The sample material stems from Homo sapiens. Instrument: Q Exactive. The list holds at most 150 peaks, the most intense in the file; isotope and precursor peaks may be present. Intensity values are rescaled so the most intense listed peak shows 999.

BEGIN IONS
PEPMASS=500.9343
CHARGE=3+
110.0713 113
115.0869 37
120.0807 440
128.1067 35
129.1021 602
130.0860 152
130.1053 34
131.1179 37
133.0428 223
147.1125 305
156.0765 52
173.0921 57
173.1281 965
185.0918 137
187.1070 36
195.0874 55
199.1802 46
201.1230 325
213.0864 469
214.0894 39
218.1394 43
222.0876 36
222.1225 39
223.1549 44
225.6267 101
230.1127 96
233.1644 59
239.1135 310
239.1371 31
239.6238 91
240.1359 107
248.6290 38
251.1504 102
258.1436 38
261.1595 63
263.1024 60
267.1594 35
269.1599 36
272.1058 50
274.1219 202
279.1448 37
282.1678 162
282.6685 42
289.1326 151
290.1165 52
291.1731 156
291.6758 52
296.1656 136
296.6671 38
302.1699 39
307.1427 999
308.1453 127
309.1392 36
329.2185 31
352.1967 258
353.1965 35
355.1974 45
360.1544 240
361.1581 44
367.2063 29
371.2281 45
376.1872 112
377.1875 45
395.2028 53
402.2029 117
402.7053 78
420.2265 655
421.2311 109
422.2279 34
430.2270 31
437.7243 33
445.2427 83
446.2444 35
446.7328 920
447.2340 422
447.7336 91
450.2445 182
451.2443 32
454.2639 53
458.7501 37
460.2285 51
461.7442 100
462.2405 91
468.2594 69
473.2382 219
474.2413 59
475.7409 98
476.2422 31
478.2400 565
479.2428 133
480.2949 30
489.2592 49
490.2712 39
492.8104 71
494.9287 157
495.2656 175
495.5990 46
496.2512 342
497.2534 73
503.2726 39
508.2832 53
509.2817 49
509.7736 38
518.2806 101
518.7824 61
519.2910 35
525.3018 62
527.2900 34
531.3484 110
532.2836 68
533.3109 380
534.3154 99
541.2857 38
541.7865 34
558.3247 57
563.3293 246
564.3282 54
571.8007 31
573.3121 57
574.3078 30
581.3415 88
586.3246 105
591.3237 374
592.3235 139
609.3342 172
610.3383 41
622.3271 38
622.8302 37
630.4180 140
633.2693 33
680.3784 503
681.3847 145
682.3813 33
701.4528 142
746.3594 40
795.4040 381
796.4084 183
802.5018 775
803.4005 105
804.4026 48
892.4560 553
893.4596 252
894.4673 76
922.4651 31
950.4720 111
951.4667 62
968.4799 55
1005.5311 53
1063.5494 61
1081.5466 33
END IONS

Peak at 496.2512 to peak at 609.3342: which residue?
The gap comes to 113.0830. The residue that fits is leucine or isoleucine (L/I), residue mass 113.0841.

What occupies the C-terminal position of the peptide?
K, lysine.

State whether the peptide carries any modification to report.
Yes. To report: carbamidomethylation on C11.

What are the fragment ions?
| m/z | ion |
|---|---|
| 110.0713 | immonium H |
| 120.0807 | immonium F |
| 129.1021 | y1-18 |
| 130.0860 | y1-17 |
| 130.1053 | y1-18 iso1 |
| 133.0428 | immonium C(cam) |
| 147.1125 | y1 |
| 185.0918 | int. PD-28 |
| 213.0864 | int. PD |
| 214.0894 | int. PD iso1 |
| 223.1549 | int. HL-28 |
| 233.1644 | int. FL-28 |
| 239.1135 | int. TH |
| 239.6238 | b4-18^2 |
| 240.1359 | b2-18 |
| 248.6290 | b4^2 |
| 251.1504 | int. HL |
| 258.1436 | b2 |
| 261.1595 | int. FL |
| 263.1024 | int. DF |
| 267.1594 | y4^2 |
| 274.1219 | int. IC(cam) |
| 289.1326 | y2-18 |
| 290.1165 | y2-17 |
| 296.1656 | b5-18^2 |
| 296.6671 | b5-18^2 iso1 |
| 307.1427 | y2 |
| 308.1453 | y2 iso1 |
| 352.1967 | int. THL |
| 353.1965 | int. THL iso1 |
| 360.1544 | int. PDF |
| 361.1581 | int. PDF iso1 |
| 367.2063 | int. KTH |
| 376.1872 | int. DFL |
| 377.1875 | int. DFL iso1 |
| 402.2029 | b7-18^2 |
| 402.7053 | b7-18^2 iso1 |
| 420.2265 | y3 |
| 421.2311 | y3 iso1 |
| 422.2279 | y3 iso2 |
| 437.7243 | y7-18^2 |
| 446.7328 | y7^2 |
| 447.2340 | y7^2 iso1 |
| 447.7336 | y7^2 iso2 |
| 468.2594 | a4 |
| 473.2382 | int. LPDF |
| 474.2413 | int. LPDF iso1 |
| 475.7409 | b8-18^2 |
| 476.2422 | b8-18^2 iso1 |
| 478.2400 | b4-18 |
| 479.2428 | b4-18 iso1 |
| 480.2949 | int. KTHL |
| 494.9287 | precursor-18^3 |
| 495.2656 | precursor-18^3 iso1 |
| 495.5990 | precursor-18^3 iso2 |
| 496.2512 | b4 |
| 497.2534 | b4 iso1 |
| 503.2726 | y8^2 |
| 532.2836 | b9-18^2 |
| 533.3109 | y4 |
| 534.3154 | y4 iso1 |
| 541.2857 | b9^2 |
| 541.7865 | b9^2 iso1 |
| 571.8007 | y9^2 |
| 581.3415 | a5 |
| 586.3246 | int. PDFLI |
| 591.3237 | b5-18 |
| 592.3235 | b5-18 iso1 |
| 609.3342 | b5 |
| 610.3383 | b5 iso1 |
| 622.3271 | y10^2 |
| 622.8302 | y10^2 iso1 |
| 680.3784 | y5 |
| 681.3847 | y5 iso1 |
| 682.3813 | y5 iso2 |
| 746.3594 | int. PDFLIC(cam) |
| 795.4040 | y6 |
| 796.4084 | y6 iso1 |
| 803.4005 | b7-18 |
| 804.4026 | b7-18 iso1 |
| 892.4560 | y7 |
| 893.4596 | y7 iso1 |
| 894.4673 | y7 iso2 |
| 950.4720 | b8-18 |
| 951.4667 | b8-18 iso1 |
| 968.4799 | b8 |
| 1063.5494 | b9-18 |

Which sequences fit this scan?
EKTHLPDFLIC(cam)K (confidence 0.99)

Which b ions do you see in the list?
b2, b4, b5, b8 and b9.

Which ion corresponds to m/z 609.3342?
The peak at m/z 609.3342 is b5: the first 5 residues (EKTHL), charge 1+.